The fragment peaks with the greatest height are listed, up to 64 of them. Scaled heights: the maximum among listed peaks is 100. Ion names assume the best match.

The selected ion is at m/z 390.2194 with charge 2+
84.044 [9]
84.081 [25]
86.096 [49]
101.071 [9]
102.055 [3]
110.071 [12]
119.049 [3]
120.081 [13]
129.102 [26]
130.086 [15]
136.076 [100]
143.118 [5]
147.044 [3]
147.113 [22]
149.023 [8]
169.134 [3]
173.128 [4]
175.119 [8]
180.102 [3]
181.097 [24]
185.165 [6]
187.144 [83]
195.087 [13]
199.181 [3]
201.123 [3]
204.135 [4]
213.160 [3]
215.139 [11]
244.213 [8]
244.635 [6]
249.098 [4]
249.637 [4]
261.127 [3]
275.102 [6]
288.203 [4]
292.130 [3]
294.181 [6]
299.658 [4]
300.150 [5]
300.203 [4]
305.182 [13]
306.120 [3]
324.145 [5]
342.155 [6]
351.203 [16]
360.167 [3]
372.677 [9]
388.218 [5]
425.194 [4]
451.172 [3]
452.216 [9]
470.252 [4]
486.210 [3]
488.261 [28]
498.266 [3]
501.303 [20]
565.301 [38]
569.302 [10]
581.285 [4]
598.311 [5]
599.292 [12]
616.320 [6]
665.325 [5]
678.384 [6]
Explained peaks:
  147.113 y_1 +K
  204.135 y_2 +G
  305.182 y_3 +T
  452.216 y_4 +M(ox)
  565.301 y_5 +L
  678.384 y_6 +L
  215.139 b_2 +TL
  129.102 y_1-H2O
  130.086 y_1-NH3
  388.218 y_4-CH4SO
  501.303 y_5-CH4SO
  187.144 a_2
  84.081 imm(K-NH3)
  86.096 imm(L/I)
Candidate peptides:
  TLLM(ox)TGK (confidence 0.99)
Precursor mass error: -2.1 ppm; Share of listed intensity explained: 44%; Bonds covered: 6 of 6; From protein: Glutamine cyclotransferase, putative (EHI_174990, C4LZM4); Taxon: Entamoeba histolytica; Precursor neutral mass: 778.424 Da; Order not shown by the fragments: none

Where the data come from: Species sampled: Entamoeba histolytica HM-1:IMSS. Experimental condition: strain: HM-1:IMSS; material: trophozoites; genotype: empty vector (pEhEx-HA mock); treatment: DSP crosslinking; medium: BIS medium; extract: anti-HA co-immunoprecipitation eluate. Digestion of the proteins employed trypsin. Mass spectrometer used: Orbitrap Fusion Lumos.